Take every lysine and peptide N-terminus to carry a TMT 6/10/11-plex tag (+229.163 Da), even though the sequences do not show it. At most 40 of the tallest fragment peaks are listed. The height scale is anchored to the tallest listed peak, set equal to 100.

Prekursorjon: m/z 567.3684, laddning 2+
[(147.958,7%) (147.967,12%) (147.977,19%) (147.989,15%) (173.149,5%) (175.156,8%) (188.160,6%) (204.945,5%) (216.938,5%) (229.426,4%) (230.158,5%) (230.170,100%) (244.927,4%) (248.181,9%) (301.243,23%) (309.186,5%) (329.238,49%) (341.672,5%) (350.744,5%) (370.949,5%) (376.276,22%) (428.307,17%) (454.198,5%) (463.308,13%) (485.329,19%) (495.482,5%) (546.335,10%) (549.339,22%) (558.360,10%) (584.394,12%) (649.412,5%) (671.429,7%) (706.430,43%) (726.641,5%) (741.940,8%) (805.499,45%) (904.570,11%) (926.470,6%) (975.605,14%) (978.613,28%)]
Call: VVGVSSK [near certain, 99%]
Modified residues: only the fixed ones
Molecular formula: C45[13C]8H94N10[15N]2O14
Mass error: +0.1 ppm
Matched intensity: 61%
Cleavages seen: 6 of 6
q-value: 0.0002
Protein: Rho GTPase-activating protein 10 (ARHGAP10, A0A8C0NET9)
Species: Canis lupus
Neutral mass: 1132.722 Da
Order not fixed by the main ion series: none
Interpreted peaks:
[(147.958,7%) [unassigned] (147.967,12%) [unassigned] (147.977,19%) [unassigned] (147.989,15%) [unassigned] (173.149,5%) [unassigned] (175.156,8%) [unassigned] (188.160,6%) [unassigned] (204.945,5%) [unassigned] (216.938,5%) [unassigned] (229.426,4%) [unassigned] (230.158,5%) [unassigned] (230.170,100%) [whole tag] (244.927,4%) [unassigned] (248.181,9%) [unassigned] (301.243,23%) [a1] (309.186,5%) [unassigned] (329.238,49%) [b1] (341.672,5%) [unassigned] (350.744,5%) [unassigned] (370.949,5%) [unassigned] (376.276,22%) [y1] (428.307,17%) [b2] (454.198,5%) [unassigned] (463.308,13%) [y2] (485.329,19%) [b3] (495.482,5%) [unassigned] (546.335,10%) [unassigned] (549.339,22%) [unassigned] (558.360,10%) [precursor-18^2+] (584.394,12%) [b4] (649.412,5%) [y4] (671.429,7%) [b5] (706.430,43%) [y5] (726.641,5%) [unassigned] (741.940,8%) [unassigned] (805.499,45%) [y6] (904.570,11%) [unassigned] (926.470,6%) [unassigned] (975.605,14%) [unassigned] (978.613,28%) [unassigned]]

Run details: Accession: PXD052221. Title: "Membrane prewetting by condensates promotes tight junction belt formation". Biological source: Canis lupus familiaris. Recorded for this sample: strain: MDCK-II. The proteins underwent trypsin digestion. The mass spectrometer was Orbitrap Fusion Lumos.